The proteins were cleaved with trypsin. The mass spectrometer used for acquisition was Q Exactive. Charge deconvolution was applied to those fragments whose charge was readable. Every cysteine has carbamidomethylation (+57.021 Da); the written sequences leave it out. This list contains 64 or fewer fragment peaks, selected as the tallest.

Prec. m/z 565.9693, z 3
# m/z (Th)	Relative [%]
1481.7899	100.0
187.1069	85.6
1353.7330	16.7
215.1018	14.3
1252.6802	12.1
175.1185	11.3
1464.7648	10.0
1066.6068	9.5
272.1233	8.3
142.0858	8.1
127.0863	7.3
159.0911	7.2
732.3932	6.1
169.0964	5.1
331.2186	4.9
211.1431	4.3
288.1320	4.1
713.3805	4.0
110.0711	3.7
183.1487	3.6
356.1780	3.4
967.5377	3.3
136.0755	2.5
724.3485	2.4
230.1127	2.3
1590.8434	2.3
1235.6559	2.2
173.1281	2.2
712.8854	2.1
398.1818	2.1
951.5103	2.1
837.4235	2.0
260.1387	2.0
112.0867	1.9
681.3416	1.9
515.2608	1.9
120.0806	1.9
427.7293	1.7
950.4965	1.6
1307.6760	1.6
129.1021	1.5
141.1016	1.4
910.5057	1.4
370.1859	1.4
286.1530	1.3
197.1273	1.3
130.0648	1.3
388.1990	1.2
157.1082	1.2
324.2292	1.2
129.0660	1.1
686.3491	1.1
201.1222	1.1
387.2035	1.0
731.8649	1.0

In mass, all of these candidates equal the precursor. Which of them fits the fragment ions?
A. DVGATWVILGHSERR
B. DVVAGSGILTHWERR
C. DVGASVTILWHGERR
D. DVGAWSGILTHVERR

Pick A, DVGATWVILGHSERR.

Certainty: almost certain, 99%
Marked peaks:
y1 +R	175.1185
y2 +R	331.2186
y7++	427.7293
y8 +I	967.5377
y9 +V	1066.6068
y10 +W	1252.6802
y11 +T	1353.7330
y12++ +A	712.8854
y13 +G	1481.7899
b2 +DV	215.1018
b3 +G	272.1233
y1-H2O	157.1082
y6-NH3	724.3485
y7-NH3	837.4235
y10-NH3	1235.6559
y13-NH3	1464.7648
y13-H2O++	732.3932
a2	187.1069
int(GA)	129.0660
int(GAT)	230.1127
int(TW-CO)	260.1387
int(WV)	286.1530
int(TW)	288.1320
int(TWV)	387.2035
Imm-H	110.0711
Imm-R-NH3	112.0867
Imm-W	159.0911